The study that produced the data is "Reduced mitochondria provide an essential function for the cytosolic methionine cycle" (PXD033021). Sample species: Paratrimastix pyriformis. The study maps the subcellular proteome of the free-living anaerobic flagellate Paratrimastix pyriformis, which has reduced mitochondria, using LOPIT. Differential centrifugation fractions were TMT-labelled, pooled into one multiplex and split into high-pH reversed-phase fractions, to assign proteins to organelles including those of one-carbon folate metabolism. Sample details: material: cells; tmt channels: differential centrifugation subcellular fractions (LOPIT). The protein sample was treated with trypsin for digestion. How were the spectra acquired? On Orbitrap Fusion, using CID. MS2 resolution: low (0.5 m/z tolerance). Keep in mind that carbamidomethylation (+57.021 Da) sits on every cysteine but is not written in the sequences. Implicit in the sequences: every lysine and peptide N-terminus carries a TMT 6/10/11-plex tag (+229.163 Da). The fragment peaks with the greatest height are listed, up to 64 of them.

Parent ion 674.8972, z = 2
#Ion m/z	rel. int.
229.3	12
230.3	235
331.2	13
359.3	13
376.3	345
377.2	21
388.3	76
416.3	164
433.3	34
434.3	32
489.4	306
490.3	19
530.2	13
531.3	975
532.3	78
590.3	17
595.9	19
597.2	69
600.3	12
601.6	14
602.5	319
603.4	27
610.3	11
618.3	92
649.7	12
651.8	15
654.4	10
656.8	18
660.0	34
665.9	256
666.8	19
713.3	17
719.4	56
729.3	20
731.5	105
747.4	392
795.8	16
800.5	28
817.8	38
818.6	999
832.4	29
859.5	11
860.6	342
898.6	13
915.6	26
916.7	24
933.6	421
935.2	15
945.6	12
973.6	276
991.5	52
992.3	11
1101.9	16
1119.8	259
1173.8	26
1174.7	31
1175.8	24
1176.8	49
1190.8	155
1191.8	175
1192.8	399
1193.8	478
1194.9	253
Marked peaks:
376.3: y1+
377.2: y1+ 13C
388.3: a1+
416.3: b1+
489.4: y2+
490.3: y2+ 13C
531.3: b2+
532.3: b2+ 13C
602.5: y3+
603.4: y3+ 13C
618.3: b3+
665.9: precursor-H2O++
719.4: a4+
731.5: y4+
747.4: b4+
800.5: y5-H2O+
818.6: y5+
832.4: a5+
860.6: b5+
915.6: y6-H2O+
933.6: y6+
973.6: b6+
Sequence: WDSEILK
Posterior probability: 0.99
Could also be: none
Elemental formula: C57[13C]8H103N11[15N]2O17; Backbone bonds with an ion: 6 of 6